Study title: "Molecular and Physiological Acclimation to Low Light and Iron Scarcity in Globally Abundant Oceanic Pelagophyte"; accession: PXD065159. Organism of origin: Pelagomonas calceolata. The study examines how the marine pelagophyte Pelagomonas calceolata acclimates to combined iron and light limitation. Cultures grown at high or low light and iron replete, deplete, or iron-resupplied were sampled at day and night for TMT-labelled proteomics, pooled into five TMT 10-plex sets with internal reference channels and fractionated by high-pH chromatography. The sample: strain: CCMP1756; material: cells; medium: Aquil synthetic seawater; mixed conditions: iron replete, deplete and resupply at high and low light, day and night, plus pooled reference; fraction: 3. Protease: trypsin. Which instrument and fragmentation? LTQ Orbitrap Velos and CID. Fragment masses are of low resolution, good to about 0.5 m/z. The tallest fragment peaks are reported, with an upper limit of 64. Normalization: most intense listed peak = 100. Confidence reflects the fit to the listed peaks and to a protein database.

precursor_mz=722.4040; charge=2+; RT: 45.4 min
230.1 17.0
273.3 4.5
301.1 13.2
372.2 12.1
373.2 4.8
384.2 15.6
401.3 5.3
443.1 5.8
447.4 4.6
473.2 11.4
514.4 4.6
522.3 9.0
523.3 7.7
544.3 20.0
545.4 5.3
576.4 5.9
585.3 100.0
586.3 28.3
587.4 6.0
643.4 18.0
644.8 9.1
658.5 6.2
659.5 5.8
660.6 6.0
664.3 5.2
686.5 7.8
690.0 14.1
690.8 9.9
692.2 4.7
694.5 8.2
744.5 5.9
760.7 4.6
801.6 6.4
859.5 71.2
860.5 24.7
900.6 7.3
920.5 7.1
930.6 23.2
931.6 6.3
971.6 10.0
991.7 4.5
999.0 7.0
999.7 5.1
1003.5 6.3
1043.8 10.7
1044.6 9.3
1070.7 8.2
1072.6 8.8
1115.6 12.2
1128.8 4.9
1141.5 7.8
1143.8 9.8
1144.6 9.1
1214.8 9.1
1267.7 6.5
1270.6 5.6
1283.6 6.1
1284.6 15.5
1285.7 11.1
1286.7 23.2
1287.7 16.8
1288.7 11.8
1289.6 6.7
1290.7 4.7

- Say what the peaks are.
  273.3 (a1); 301.1 (b1); 372.2 (b2); 384.2 (y3-NH3); 473.2 (b3); 514.4 (y4); 544.3 (b4); 545.4 (b4 isotope); 585.3 (y5); 586.3 (y5 isotope); 643.4 (b5); 744.5 (b6); 801.6 (y7); 859.5 (b7); 860.5 (b7 isotope); 900.6 (y8); 930.6 (b8); 931.6 (b8 isotope); 971.6 (y9); 1043.8 (b9); 1072.6 (y10); 1143.8 (y11)

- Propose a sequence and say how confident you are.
  [TMT6plex]-AATAVTDALPER [high]